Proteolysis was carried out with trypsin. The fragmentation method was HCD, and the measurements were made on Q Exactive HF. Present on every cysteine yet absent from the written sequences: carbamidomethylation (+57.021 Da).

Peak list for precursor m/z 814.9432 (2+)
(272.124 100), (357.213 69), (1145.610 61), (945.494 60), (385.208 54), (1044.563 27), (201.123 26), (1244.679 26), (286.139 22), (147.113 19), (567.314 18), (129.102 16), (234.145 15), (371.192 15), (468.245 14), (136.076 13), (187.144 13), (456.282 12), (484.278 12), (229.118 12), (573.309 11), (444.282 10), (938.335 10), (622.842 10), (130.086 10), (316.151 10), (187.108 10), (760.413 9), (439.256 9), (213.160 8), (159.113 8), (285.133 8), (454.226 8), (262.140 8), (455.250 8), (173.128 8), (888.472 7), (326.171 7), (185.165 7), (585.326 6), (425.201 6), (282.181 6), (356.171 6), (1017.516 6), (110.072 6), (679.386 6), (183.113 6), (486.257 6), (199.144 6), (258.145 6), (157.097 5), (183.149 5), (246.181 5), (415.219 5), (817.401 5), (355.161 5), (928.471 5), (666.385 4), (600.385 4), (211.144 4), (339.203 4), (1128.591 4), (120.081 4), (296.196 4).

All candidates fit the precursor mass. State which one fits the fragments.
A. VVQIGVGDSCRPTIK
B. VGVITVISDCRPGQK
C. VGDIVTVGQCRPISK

It's C: VGDIVTVGQCRPISK. Matched b and y fragment ions: 2 for A, 2 for B and 18 for C.

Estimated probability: 0.99
Annotation:
129.102  a2
130.086  y1-NH3
147.113  y1
157.097  b2
173.128  internal-VT-CO
183.113  internal-VT-H2O
183.149  internal-PI-CO
185.165  internal-IV-CO
201.123  internal-VT
211.144  internal-PI
213.160  internal-IV
229.118  internal-DI
234.145  y2
258.145  internal-TVG
272.124  b3
286.139  internal-GDI
357.213  a4
385.208  b4
444.282  y4
456.282  a5
484.278  b5
567.314  b6-H2O
573.309  y10(2+)
585.326  b6
600.385  y5
622.842  y11(2+)
666.385  b7-H2O
679.386  y12(2+)
760.413  y6
888.472  y7
928.471  y8-NH3
945.494  y8
1044.563  y9
1128.591  y10-NH3
1145.610  y10
1244.679  y11